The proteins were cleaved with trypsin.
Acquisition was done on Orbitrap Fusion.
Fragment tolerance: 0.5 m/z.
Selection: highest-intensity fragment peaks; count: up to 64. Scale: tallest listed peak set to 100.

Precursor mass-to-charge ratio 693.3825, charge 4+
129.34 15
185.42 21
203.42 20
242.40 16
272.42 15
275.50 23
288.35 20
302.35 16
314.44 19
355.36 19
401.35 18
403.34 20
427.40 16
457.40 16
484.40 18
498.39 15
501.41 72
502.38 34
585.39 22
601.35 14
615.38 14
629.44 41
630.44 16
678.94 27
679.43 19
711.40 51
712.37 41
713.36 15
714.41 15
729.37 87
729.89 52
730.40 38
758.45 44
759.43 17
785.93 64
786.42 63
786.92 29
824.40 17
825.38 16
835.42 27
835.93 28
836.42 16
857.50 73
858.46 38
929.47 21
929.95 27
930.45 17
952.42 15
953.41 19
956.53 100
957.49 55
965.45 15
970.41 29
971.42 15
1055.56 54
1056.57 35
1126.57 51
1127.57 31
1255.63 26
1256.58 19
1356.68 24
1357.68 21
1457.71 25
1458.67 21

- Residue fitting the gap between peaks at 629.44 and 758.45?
  The spacing comes out at 129.01. That corresponds to glutamate (E), residue mass 129.04.

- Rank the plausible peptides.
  {"SALQNAGSIAGMVLTTEAVVVEKPEKK": "99%"}

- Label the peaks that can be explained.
  457.40 → b10 2+
501.41 → y4
585.39 → b6
629.44 → y5
630.44 → y5 M+1
678.94 → y12 2+
711.40 → b8-H2O
729.89 → y13 2+
758.45 → y6
759.43 → y6 M+1
785.93 → y14 2+
824.40 → b9-H2O
835.93 → y15 2+
857.50 → y7
929.95 → y17 2+
952.42 → b11-H2O
953.41 → b11-NH3
956.53 → y8
965.45 → y18 2+
970.41 → b11
971.42 → b11 M+1
1055.56 → y9
1056.57 → y9 M+1
1126.57 → y10 or b23-H2O 2+
1255.63 → y11
1256.58 → y11 M+1
1356.68 → y12
1357.68 → y12 M+1
1457.71 → y13
1458.67 → y13 M+1

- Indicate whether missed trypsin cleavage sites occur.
  Yes: after K26 (1 in all).

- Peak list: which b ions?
  b6, b10 and b11.

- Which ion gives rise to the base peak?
  The peak at m/z 956.53 comes from y8, that is, the last 8 residues (VVEKPEKK), charge 1+.